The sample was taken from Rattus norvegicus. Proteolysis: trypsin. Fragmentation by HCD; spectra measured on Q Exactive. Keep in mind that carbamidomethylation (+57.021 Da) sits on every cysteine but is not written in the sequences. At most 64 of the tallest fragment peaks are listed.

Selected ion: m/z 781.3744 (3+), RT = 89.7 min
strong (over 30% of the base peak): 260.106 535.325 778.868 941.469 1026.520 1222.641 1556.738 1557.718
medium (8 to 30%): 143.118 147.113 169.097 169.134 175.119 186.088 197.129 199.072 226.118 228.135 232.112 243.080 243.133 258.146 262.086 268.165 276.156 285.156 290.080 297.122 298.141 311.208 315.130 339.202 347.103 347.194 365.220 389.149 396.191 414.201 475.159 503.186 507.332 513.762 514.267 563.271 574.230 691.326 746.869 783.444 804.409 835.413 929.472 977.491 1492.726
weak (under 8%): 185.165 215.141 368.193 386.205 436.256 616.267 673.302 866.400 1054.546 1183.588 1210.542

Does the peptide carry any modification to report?
Yes, list oxidation on M10.

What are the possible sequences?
{"VCEGQVLPEM(ox)EIHLQTDAEK": "99%"}

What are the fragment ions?
b2: 260.106
y13: 1556.738
y13++: 778.868
y8: 941.469
y14++: 835.413
internal-GQV: 285.156
y13-CH4SO: 1492.726
internal-EGQ: 315.130
y7: 804.409
y1: 147.113
a2: 232.112
b5: 574.230
internal-CEGQ: 475.159
b3: 389.149
y13-CH4SO++: 746.869
y3: 347.194
internal-EGQ-H2O: 297.122
internal-CEG: 347.103
internal-EGQV: 414.201
y6: 691.326
y5: 563.271
y2: 276.156
y2-H2O: 258.146
y17++: 977.491
b8-NH3: 866.400
y9: 1054.546
internal-PEM(ox)EI: 616.267
b6: 673.302
y10: 1183.588